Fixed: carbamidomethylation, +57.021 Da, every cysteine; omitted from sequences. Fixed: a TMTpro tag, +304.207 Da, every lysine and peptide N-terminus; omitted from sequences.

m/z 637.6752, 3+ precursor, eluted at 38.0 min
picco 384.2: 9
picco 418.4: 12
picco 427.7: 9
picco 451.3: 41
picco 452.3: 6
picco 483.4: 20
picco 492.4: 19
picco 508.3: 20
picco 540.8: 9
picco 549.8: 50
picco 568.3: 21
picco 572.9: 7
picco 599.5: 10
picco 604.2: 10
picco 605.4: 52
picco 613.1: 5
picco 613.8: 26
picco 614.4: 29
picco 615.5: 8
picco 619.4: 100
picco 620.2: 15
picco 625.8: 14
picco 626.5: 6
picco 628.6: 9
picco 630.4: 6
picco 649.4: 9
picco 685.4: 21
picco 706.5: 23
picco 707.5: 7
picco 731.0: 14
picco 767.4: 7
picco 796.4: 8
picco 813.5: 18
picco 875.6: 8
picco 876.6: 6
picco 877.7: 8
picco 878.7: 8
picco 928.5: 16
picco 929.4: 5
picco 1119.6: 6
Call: LPDHSEN[+0.9840]QAYK
Estimated confidence: 0.99
Chemical formula: C72[13C]14H133N17[15N]4O27
Error: +0.4 ppm
Backbone bonds with an ion: 8 of 10
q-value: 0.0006
Source protein: Interphotoreceptor matrix proteoglycan 1 (IMPG1, Q17R60)
Location: 749-759
Species: Homo sapiens
Fragment annotation: {"b4++": 384.2, "b5++": 427.7, "y1": 451.3, "y1 13C": 452.3, "b6-H2O++": 483.4, "b6++": 492.4, "b7-H2O++": 540.8, "b7++": 549.8, "y7++": 572.9, "b8++": 613.8, "y2": 614.4, "y2 13C": 615.5, "b3": 630.4, "b9++": 649.4, "y3": 685.4, "b10++": 731.0, "b4": 767.4, "y4-NH3": 796.4, "y4": 813.5, "y5": 928.5, "y5 13C": 929.4}

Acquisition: Sample species: Homo sapiens. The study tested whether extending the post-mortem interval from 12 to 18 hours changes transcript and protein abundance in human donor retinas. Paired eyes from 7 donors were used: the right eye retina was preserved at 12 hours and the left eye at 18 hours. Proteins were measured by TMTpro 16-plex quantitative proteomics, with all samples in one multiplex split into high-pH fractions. Sample details: material: retina (macular punch inferior to fovea); mixed in multiplex: post-mortem interval 12 h and 18 h, 7 donors; fraction: high pH fraction 22% acetonitrile. The protease used was trypsin. Mass spectrometer Orbitrap Eclipse, fragmentation CID. Fragment masses are of low resolution, good to about 0.5 m/z.